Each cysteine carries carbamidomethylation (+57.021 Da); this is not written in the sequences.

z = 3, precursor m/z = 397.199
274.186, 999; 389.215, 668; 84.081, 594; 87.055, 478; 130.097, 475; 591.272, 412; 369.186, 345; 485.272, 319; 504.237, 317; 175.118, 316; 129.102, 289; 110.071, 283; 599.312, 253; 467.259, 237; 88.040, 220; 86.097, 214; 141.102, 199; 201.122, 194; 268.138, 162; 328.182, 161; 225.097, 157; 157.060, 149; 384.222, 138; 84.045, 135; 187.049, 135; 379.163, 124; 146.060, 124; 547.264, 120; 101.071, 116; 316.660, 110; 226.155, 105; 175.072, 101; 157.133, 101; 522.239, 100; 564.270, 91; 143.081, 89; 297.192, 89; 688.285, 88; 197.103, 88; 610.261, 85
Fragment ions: 175.118 [y1+ +R] | 274.186 [y2+ +V] | 389.215 [y3+ +D] | 504.237 [y4+ +D] | 591.272 [y5+ +S] | 226.155 [b2+ +KP] | 297.192 [b3+ +A] | 384.222 [b4+ +S] | 485.272 [b5+ +T] | 599.312 [b6+ +N] | 688.285 [y6-NH3+] | 522.239 [y10-H2O++] | 467.259 [b5-H2O+] | 84.081 [Imm-K-NH3] | 87.055 [Imm-N] | 88.040 [Imm-D]
Suggested sequence: KPASTNSDDVR (firm, 99%)
Elemental formula: C47H80N16O20 | Monoisotopic mass: 1188.5735 Da | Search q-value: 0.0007 | Peptide ends: one end was not made by the enzyme | Stretches of unproven order: K1-P2

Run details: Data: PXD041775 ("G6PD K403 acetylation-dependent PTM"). The sample analysed here came from Homo sapiens. The sample: strain: HEK293T; material: immunoprecipitated Flag-tagged G6PD (gel band); extract: anti-Flag immunoprecipitation, in-gel tryptic digest. Digestion enzyme: trypsin. Instrument: Q Exactive, HCD.